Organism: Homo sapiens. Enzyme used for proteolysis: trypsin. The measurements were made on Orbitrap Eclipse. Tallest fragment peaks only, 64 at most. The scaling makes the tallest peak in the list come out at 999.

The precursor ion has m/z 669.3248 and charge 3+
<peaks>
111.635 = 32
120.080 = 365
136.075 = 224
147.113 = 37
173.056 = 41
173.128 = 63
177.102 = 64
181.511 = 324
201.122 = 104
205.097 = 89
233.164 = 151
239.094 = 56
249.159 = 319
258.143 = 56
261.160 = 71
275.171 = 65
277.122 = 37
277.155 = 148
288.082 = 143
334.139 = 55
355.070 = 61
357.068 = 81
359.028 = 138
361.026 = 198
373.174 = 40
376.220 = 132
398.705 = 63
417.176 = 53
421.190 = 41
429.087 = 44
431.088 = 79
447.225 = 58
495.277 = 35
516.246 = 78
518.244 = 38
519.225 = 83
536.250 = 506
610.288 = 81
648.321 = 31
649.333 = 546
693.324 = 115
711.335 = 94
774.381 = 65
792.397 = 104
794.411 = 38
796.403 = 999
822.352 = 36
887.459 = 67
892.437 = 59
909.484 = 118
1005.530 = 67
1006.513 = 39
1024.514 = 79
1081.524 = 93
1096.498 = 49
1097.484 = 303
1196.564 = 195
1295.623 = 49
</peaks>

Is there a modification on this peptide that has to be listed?
Yes. The peptide carries the following: deamidation on N8 and carbamidomethylation on C14.

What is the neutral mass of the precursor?
With 1.00728 as the proton mass, (m/z − 1.00728) × 3 = 2004.953 Da.

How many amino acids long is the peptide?
The peptide has 17 residues.

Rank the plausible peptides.
YIGFETVN[Deamidated]GDIFIC[Carbamidomethyl]TQK (firm, 99%)

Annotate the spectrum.
y1 at 147.113; y2 at 275.171; y3 at 376.220; y4 at 536.250; y5 at 649.333; y6 at 796.403; y6++ at 398.705; y7 at 909.484; y8 at 1024.514; y10 at 1196.564; y11 at 1295.623; y11++ at 648.321; b2 at 277.155; b5 at 610.288; b6 at 711.335; b10 at 1097.484; y2-NH3 at 258.143; y4-H2O at 518.244; y4-NH3 at 519.225; y8-H2O at 1006.513; b6-H2O at 693.324; b7-H2O at 792.397; a2 at 249.159; internal-N[Deamidated]G at 173.056; internal-TV-CO at 173.128; internal-GF-CO at 177.102; internal-TV at 201.122; internal-GF at 205.097; internal-IF-CO at 233.164; internal-IF at 261.160; internal-N[Deamidated]GD at 288.082; internal-GFE at 334.139; internal-TVN[Deamidated]G at 373.174; internal-FIC[Carbamidomethyl] at 421.190; internal-IGFE at 447.225; immonium F at 120.080; immonium Y at 136.075

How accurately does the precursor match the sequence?
theoretical_mz=669.3240; error=+1.1 ppm.

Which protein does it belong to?
Leucine--tRNA ligase, cytoplasmic (LARS1, Q9P2J5), residues 313 to 329.